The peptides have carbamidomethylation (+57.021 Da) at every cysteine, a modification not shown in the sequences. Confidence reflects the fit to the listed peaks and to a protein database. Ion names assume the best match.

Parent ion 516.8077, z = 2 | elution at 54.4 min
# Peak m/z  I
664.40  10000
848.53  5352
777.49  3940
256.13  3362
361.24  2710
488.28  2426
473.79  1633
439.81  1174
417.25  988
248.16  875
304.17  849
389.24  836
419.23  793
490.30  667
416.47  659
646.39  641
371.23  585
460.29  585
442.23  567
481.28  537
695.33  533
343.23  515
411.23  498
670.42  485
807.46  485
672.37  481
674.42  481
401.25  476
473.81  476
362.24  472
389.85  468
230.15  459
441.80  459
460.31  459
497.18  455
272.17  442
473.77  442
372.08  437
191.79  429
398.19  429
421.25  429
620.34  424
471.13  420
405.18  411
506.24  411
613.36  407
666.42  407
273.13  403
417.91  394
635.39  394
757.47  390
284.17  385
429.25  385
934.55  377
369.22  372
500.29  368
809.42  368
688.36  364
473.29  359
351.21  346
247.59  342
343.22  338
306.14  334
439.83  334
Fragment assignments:
- y(2) +TK, 248.16
- y(3) +L, 361.24
- y(4) +V, 460.31
- y(6) +FG, 664.40
- y(7) +I, 777.49
- y(7)²⁺, 389.24
- y(8) +A, 848.53
- y(9)²⁺ +P, 473.29
- b(3) +SPA, 256.13
- b(7), 672.37
- y(2)-H2O, 230.15
- y(3)-H2O, 343.23
- y(6)-H2O, 646.39
- b(4)-H2O, 351.21
- int(FGV), 304.17
- int(GVLT), 371.23
- int(PAIF), 429.25
Possible sequences:
- SPAIFGVLTK | high
Mods: none
Elemental formula: C49H81N11O13
Monoisotopic mass: 1031.6015 Da
Error: -0.7 ppm
Intensity explained: 56%
Cleavages seen: 7 of 9
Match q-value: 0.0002
Protein: Serine/threonine-protein kinase ATR (ATR, Q13535)
Protein's organism: Homo sapiens
Precursor neutral mass: 1031.601 Da
Order not shown by the fragments: F5-G6, T9-K10

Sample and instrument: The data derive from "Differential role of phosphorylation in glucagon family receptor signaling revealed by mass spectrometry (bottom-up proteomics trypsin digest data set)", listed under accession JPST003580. This one is from Homo sapiens. The sample: strain: FreeStyle 293-F; material: cells; treatment: biotinylated GCGR agonist; dose: 1 µM; time: 10 min. Digestion was done with trypsin.